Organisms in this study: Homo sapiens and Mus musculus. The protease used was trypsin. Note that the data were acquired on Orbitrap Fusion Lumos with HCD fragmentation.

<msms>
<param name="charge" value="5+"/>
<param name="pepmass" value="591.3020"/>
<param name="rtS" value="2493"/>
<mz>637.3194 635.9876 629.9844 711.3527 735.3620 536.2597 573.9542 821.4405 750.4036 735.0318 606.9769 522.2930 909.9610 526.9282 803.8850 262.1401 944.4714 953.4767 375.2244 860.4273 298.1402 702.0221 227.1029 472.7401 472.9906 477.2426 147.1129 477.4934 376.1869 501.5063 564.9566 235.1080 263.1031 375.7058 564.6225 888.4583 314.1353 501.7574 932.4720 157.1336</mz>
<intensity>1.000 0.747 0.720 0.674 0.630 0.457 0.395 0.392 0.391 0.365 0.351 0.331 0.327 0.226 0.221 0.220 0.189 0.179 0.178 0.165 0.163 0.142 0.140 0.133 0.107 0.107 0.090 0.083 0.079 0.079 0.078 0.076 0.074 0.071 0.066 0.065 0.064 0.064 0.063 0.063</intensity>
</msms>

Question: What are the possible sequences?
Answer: RWERFVHSENQHLVSPEALDFLDK (99%)

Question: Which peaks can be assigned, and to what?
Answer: 147.1129 -> y1, 262.1401 -> y2, 375.2244 -> y3, 522.2930 -> y4, 637.3194 -> y5, 750.4036 -> y6, 375.7058 -> y6(2+), 821.4405 -> y7, 735.3620 -> b11(2+), 803.8850 -> b12(2+), 536.2597 -> b12(3+), 860.4273 -> b13(2+), 573.9542 -> b13(3+), 909.9610 -> b14(2+), 606.9769 -> b14(3+), 953.4767 -> b15(2+), 635.9876 -> b15(3+), 711.3527 -> b17(3+), 735.0318 -> b18(3+), 932.4720 -> y8-H2O, 944.4714 -> b15-H2O(2+), 227.1029 -> PE internal, 235.1080 -> DF-CO internal, 263.1031 -> DF internal, 298.1402 -> PEA internal, 314.1353 -> SPE internal, 376.1869 -> LDF internal